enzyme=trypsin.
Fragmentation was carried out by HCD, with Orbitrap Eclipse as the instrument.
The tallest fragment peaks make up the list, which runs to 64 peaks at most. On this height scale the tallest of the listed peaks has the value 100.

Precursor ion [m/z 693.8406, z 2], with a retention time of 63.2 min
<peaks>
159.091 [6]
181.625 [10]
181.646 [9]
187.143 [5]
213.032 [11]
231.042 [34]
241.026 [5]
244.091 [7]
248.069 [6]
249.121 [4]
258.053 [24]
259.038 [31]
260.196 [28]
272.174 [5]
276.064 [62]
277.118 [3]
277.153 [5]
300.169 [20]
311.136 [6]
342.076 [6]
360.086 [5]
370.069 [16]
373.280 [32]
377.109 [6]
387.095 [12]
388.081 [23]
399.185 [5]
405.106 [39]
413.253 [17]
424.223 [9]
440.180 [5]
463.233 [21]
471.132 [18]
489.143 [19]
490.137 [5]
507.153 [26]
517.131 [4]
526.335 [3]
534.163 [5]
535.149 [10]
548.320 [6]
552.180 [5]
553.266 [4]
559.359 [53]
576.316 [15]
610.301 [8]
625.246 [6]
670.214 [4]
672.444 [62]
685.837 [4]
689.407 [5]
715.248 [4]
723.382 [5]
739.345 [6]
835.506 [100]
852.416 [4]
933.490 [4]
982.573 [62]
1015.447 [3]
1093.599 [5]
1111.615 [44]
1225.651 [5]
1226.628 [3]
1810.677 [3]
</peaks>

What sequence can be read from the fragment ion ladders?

In neutral form, the 2+ precursor at m/z 693.8406 has a mass of 1385.667 Da.

Stepping through the y ions from the C-terminus, beginning from water plus a proton (19.018):
y2 260.196: +241.178 = possibly K + L/I
y3 373.280: +113.084 = L/I
y4 559.359: +186.079 = W
y5 672.444: +113.085 = L/I
y6 835.506: +163.062 = Y
y7 982.573: +147.067 = F
y8 1111.615: +129.042 = E
Delta mass, final y ion to intact peptide (MH+): 275.06 = possibly C(+57.02) + D

b series (read from the N-terminus; start 1.007, a proton):
b2 276.064: +275.057 = possibly C(+57.02) + D
b3 405.106: +129.042 = E

Together the steps give {275.057}EFYLWL{241.178}, with each open stretch written as its mass. Mass does not tell L from I, so L stands for either.

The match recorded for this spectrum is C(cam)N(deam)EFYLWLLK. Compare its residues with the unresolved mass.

Gap 275.057 -> C(cam)N(deam) (275.058)
Gap 241.178 -> LK (241.179)
The peptide's calculated mass is 1385.669 Da.

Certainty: firm, 99%
Peaks accounted for: 260.196 y2+, 373.280 y3+, 559.359 y4+, 672.444 y5+, 835.506 y6+, 982.573 y7+, 1111.615 y8+, 276.064 b2+, 405.106 b3+, 1093.599 y8-H2O+, 258.053 b2-H2O+, 259.038 b2-NH3+, 387.095 b3-H2O+, 388.081 b3-NH3+, 534.163 b4-H2O+, 535.149 b4-NH3+, 248.069 a2+, 377.109 a3+, 249.121 int. EF-CO, 272.174 int. LW-CO, 277.118 int. EF, 277.153 int. YL, 300.169 int. LW, 311.136 int. FY, 413.253 int. LWL, 424.223 int. FYL, 440.180 int. EFY, 463.233 int. YLW, 526.335 int. LWLL, 553.266 int. EFYL, 576.316 int. YLWL, 610.301 int. FYLW, 159.091 immonium W